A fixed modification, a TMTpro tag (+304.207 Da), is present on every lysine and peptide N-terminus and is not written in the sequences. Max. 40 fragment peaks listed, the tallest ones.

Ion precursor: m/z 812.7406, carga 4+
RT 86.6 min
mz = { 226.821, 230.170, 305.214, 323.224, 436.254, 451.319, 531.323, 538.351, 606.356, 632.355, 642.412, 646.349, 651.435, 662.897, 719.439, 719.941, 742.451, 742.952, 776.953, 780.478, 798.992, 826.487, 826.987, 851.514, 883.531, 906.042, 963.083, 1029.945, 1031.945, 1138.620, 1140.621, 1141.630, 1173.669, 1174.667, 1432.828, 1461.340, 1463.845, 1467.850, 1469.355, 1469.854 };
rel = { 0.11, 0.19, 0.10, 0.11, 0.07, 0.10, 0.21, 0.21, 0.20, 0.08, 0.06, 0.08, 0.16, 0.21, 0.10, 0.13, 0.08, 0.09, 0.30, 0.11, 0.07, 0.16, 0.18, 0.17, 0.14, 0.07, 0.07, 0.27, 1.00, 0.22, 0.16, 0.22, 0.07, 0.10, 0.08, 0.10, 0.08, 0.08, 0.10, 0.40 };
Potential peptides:
* MNKTQLIDVIAEKAELSK: near certain
Calculated mass: 3246.9368 Da; Mass error: -1.1 ppm; Order not fixed by the main ion series: N2-Q5, A11-E12
Labelled peaks: {"y1": 451.319, "y2": 538.351, "y3": 651.435, "y4": 780.478, "y5": 851.514, "y6^2": 642.412, "y8^2": 742.451, "y9^2": 798.992, "y11^2": 906.042, "b1": 436.254, "b5^2": 606.356, "b6^2": 662.897, "b7^2": 719.439, "b8^2": 776.953, "b9^2": 826.487, "intact tag": 305.214, "b7^2 iso1": 719.941, "y8^2 iso1": 742.952, "b9^2 iso1": 826.987}

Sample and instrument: The peptides come from proteins digested with trypsin. Which instrument? Orbitrap Fusion Lumos.